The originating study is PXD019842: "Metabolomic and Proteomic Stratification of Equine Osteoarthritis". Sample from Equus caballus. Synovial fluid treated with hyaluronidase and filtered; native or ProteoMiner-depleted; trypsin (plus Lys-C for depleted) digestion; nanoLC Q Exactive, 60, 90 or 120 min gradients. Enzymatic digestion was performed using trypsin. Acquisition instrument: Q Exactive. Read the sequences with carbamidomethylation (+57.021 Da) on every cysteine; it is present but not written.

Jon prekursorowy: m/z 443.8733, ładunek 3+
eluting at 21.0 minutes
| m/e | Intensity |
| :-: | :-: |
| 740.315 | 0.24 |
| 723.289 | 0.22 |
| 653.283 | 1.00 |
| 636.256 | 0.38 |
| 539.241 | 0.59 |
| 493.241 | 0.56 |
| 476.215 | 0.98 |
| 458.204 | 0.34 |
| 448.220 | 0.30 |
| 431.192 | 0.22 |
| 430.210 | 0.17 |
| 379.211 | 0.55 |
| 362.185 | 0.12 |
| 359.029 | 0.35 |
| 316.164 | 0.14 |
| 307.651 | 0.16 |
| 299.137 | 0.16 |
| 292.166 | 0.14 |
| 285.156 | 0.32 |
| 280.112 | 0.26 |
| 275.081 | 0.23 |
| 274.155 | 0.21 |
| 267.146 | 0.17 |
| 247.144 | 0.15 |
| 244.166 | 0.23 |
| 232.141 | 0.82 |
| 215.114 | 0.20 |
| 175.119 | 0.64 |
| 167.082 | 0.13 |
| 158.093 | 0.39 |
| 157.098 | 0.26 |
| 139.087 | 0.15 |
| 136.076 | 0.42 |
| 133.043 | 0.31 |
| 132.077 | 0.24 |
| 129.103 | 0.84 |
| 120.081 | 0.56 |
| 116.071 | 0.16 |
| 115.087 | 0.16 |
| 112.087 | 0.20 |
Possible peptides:
1. KYSNPSNCFGR (confidence 0.99)
PTMs: only the fixed ones | Elemental formula: C56H84N18O18S | Precursor error: +3.7 ppm | Bond coverage: 9 of 10 | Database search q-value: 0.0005 | Protein match: Alpha-2-macroglobulin (A2M, F6RI47) | Organism: Equus caballus | Measured neutral mass: 1328.598 Da | Residues the ladder does not order: K1-Y2
Marked peaks: 112.087: R-NH3 immonium, 120.081: F immonium, 133.043: C(cam) immonium, 136.076: Y immonium, 158.093: y1-NH3, 175.119: y1, 215.114: y2-NH3, 232.141: y2, 274.155: b2-H2O, 275.081: NC internal, 292.166: b2, 299.137: SNP internal, 362.185: y3-NH3, 379.211: y3, 476.215: y8²⁺, 493.241: b4, 539.241: y4, 636.256: y5-NH3, 653.283: y5, 723.289: y6-NH3, 740.315: y6